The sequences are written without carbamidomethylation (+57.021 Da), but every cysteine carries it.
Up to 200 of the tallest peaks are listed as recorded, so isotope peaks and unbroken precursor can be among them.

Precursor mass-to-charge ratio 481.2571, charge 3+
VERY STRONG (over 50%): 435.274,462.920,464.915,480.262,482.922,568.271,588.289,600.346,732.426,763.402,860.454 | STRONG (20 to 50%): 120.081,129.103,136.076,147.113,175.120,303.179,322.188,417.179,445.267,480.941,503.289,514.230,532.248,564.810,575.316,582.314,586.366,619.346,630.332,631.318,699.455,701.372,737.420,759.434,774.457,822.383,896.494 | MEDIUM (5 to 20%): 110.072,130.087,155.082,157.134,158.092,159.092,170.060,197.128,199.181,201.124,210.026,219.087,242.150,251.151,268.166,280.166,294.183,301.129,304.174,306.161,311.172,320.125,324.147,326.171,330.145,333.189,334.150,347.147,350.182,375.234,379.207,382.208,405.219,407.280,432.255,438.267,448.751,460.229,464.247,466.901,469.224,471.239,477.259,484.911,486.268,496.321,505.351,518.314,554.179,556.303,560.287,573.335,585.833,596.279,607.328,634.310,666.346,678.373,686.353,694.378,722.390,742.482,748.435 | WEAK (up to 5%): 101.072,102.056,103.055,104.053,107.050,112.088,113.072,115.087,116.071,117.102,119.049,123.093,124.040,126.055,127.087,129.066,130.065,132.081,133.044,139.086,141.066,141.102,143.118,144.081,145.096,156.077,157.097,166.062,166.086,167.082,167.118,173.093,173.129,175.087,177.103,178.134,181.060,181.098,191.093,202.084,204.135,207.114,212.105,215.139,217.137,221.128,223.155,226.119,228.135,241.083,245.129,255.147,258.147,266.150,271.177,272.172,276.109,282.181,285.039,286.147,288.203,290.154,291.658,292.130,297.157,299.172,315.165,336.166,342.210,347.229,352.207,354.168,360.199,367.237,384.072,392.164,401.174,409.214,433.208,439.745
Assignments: 147.11 = y1, 347.23 = y3, 666.35 = y6, 763.40 = y7, 382.21 = y7²⁺, 860.45 = y8, 251.15 = b2, 322.19 = b3, 435.27 = b4, 582.31 = b5, 291.66 = b5²⁺, 129.10 = y1-H2O, 130.09 = y1-NH3, 304.17 = b3-H2O, 518.31 = b5-CH4SO, 223.16 = a2, 407.28 = a4, 320.13 = int(GFD), 417.18 = int(PGFD), 433.21 = int(GFDI), 469.22 = int(HALM(ox)), 514.23 = int(PPGFD), 104.05 = M immonium, 110.07 = H immonium, 120.08 = F immonium
Best match: LHALM(ox)PPGFDISK
Probability correct: 0.99
Could also be: none close
Mods: oxidation on M5
Elemental formula: C66H104N16O18S
Monoisotopic mass: 1440.7435 Da
Intensity explained: 24%
Bonds covered: 8 of 12
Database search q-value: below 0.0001
Protein match: Myosin light chain 2, putative (BN1205_054400, V5B269)
Position in protein: 189-201
Protein's organism: Toxoplasma gondii
Order not fixed by the main ion series: L1-H2, G8-D10, I11-S12

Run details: The study covers Homo sapiens and Toxoplasma gondii RH. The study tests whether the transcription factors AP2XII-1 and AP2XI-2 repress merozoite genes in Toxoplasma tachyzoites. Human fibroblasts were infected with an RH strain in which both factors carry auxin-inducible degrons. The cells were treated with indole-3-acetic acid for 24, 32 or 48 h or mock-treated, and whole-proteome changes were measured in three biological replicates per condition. The protein sample was treated with trypsin for digestion. Run on Q Exactive HF.